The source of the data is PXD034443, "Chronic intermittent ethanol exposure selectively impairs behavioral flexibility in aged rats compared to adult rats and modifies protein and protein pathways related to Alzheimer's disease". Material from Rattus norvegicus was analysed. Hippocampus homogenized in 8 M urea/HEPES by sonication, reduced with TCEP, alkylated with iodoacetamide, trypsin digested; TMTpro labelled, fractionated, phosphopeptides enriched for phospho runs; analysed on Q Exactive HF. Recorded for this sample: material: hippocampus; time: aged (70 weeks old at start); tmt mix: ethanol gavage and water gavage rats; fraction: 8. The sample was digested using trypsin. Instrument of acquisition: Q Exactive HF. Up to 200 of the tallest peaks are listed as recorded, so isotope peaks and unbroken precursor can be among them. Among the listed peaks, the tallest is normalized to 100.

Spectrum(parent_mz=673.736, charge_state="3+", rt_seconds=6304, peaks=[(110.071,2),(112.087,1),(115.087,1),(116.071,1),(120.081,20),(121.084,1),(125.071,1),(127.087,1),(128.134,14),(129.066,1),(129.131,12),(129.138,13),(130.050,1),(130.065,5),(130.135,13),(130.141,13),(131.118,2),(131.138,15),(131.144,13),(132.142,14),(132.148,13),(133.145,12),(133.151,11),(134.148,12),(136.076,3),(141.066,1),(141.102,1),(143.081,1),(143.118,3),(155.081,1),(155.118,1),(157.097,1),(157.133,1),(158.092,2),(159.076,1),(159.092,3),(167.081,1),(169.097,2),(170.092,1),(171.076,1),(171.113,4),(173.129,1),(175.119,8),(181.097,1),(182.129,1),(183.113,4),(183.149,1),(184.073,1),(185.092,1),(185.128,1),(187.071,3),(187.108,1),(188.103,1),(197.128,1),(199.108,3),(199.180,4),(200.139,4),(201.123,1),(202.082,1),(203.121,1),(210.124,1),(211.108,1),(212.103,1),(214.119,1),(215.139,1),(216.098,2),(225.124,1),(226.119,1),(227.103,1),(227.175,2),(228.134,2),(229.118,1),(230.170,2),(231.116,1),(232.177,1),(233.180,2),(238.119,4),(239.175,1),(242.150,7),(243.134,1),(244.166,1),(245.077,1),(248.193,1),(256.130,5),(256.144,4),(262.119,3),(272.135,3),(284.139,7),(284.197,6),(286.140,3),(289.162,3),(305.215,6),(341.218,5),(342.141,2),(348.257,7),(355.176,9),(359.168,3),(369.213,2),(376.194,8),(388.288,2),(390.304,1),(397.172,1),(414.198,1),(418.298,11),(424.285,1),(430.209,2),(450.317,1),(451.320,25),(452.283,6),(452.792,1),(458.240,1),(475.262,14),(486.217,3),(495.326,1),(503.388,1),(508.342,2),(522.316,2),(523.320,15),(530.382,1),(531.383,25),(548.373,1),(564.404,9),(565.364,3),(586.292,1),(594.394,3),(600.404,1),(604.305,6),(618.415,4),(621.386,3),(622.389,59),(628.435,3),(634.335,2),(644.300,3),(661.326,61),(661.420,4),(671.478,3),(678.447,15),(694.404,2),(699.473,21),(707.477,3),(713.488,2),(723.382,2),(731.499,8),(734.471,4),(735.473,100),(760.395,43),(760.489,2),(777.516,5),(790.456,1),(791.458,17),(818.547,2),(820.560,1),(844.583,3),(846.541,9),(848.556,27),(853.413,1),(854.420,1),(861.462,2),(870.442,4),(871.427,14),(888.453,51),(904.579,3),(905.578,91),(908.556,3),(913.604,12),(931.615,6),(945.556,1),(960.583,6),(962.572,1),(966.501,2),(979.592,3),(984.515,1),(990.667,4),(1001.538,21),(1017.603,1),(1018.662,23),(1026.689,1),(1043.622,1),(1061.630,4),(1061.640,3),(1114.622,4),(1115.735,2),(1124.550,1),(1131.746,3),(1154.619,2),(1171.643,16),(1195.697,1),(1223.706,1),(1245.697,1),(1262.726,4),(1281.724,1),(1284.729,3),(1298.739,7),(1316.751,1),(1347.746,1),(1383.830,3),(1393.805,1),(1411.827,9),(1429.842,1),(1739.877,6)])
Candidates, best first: {"[+304.2071]-FAVLIGLIQVGEVSNR": 0.99}
Modifications: a TMTpro tag on the N-terminus
Chemical formula: C86[13C]7H156N22[15N]2O25
Intensity explained: 68%
Backbone bonds with an ion: 15 of 15
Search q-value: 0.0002
Protein: Neurobeachin (Nbea, A0A8I6AP41)
Position in protein: 66-81
Neutral mass: 2018.186 Da
Annotated peaks:
  735.473 b4
  905.578 b6
  661.326 y6
  622.389 b3
  888.453 y8
  760.395 y7
  848.556 b5
  1018.662 b7
  1001.538 y9
  120.081 immonium F
  1171.643 y11
  523.320 b2
  131.138 reporter ion
  871.427 y8-NH3
  132.142 reporter ion
  128.134 reporter ion
  475.262 y4
  132.148 reporter ion
  131.144 reporter ion
  129.138 reporter ion
  130.135 reporter ion
  130.141 reporter ion
  133.145 reporter ion
  129.131 reporter ion
  134.148 reporter ion
  133.151 reporter ion
  376.194 y3
  175.119 y1
  242.150 int IQ
  284.197 int AVL
  452.283 b1
  604.305 y5
  305.215 cleaved tag
  341.218 int IQV
  870.442 y8-H2O
  199.180 int LI-CO
  1114.622 y10
  200.139 int QV-CO
  171.113 int AV
  990.667 a7
  594.394 a3
  187.071 int GE
  359.168 y3-NH3
  1284.729 y12
  272.135 y2-NH3
  286.140 int VGE
  289.162 y2
  1131.746 b8
  143.118 int AV-CO
  707.477 a4
  644.300 y6-NH3
  228.134 int QV
  169.097 int VS-H2O
  1154.619 y11-NH3
  227.175 int LI
  158.092 y1-NH3
  201.123 int EV-CO
  820.560 a5
  424.285 a1
  586.292 y5-H2O
  414.198 int QVGE
  121.084 immonium F M+1
  112.087 immonium R-NH3
  458.240 y4-NH3
  159.076 int GE-CO
  229.118 int EV
  495.326 a2
  211.108 int EV-H2O
  202.082 int SN
  157.097 int VG
  984.515 y9-NH3
  184.073 int SN-H2O
  187.108 int VS
Probably co-isolated: [+304.2071]-LLSLISIALPENK[+304.2071], charge 3, m/z 673.76; its peaks: y1 451.320, b2 531.383, y2 565.364, b3 618.415, y3 694.404, b4 731.499, y4 791.458, b5 844.583, b6 931.615, b8 1115.735